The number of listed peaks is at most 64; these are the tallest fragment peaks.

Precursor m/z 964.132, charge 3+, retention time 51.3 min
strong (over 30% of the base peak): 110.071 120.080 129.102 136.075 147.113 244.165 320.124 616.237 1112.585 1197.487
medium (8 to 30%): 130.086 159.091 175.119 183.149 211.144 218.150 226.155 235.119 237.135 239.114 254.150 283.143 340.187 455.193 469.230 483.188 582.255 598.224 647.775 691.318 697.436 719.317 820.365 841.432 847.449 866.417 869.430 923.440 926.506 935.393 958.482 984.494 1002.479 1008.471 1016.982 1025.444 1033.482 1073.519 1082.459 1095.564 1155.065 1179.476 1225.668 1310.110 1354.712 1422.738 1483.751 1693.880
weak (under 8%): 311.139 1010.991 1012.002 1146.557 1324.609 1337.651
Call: GDFYVHTDFDPLEEIWNDRPSIPK (confidence 0.90)
Theoretical neutral mass: 2889.3610 Da | Backbone bonds with an ion: 17 of 23 | Neutral mass: 2889.374 Da | Residues whose order the peaks leave open: G1-F3, N17-D18, R19-I22
Peak identities:
ion	m/z
y1	147.113
y2	244.165
y6	697.436
y8	926.506
y9	1112.585
y10	1225.668
y11	1354.712
y12	1483.751
y14	1693.880
y14++	847.449
y19++	1155.065
b3	320.124
b4	483.188
b5	582.255
b6	719.317
b7	820.365
b8	935.393
b9	1082.459
b10	1197.487
b11++	647.775
y1-H2O	129.102
y1-NH3	130.086
y2-H2O	226.155
y9-NH3	1095.564
y19-NH3++	1146.557
b10-H2O	1179.476
a4	455.193
a6	691.318
int(PL-CO)	183.149
int(PL)	211.144
int(VH)	237.135
int(HT)	239.114
int(FY-CO)	283.143
int(FY)	311.139
int(PLE)	340.187
int(PLEE)	469.230
imm H	110.071
imm F	120.080
imm Y	136.075
imm W	159.091

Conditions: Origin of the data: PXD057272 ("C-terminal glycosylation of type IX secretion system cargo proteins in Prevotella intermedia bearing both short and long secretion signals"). Taxon: Prevotella intermedia ATCC 25611 = DSM 20706. Sample details: strain: ATCC 25611; medium: brain-heart infusion and tryptic soy broth with hemin, vitamin K and cysteine; time: 24 h growth. Digest: trypsin. The mass spectrometer used for acquisition was Orbitrap Fusion Lumos.